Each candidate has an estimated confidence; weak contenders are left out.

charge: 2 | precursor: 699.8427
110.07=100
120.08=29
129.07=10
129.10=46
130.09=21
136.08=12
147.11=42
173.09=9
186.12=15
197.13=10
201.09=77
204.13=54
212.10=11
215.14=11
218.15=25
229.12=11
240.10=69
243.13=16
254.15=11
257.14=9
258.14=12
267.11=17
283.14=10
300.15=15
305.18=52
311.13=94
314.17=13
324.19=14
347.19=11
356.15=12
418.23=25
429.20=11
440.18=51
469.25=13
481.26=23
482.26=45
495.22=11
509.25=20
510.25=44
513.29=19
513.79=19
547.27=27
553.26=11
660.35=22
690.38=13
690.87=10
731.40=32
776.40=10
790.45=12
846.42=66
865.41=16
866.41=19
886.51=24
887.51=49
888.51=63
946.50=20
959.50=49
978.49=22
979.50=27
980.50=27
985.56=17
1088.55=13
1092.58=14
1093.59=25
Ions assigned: {"b3": 311.13, "b2": 240.10, "y8": 846.42, "b4": 440.18, "y9": 959.50, "y1-H2O": 129.10, "y1": 147.11, "y7": 731.40, "y5": 547.27, "y4": 418.23, "y2": 218.15, "y6": 660.35, "y1-NH3": 130.09, "internal LDA": 300.15, "internal AEL": 314.17, "y10": 1088.55, "y3": 347.19, "a2": 212.10, "internal AELD": 429.20, "b5": 553.26, "a3": 283.14}
Call: (pyro)-QQAELDALEAEAK
Confidence in the match: 99%
Mods: cyclisation to pyroglutamate on the N-terminus | Molecular formula: C59H95N15O24 | Calculated mass: 1397.6674 Da | Precursor mass error: +2.4 ppm | Intensity explained: 39% | Cleavages seen: 11 of 12 | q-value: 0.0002 | Protein: Uncharacterized protein (PSYICH_LOCUS8518, A0A9P0GG61) | Precursor neutral mass: 1397.671 Da | Order taken from the database: Q1-Q2

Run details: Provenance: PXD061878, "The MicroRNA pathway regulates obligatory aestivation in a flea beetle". Species: Psylliodes chrysocephalus. Conditions of this sample: material: whole body, adult females (pool of 4). Digestion of the proteins employed trypsin. Fragmentation was carried out by HCD, with Q Exactive as the instrument.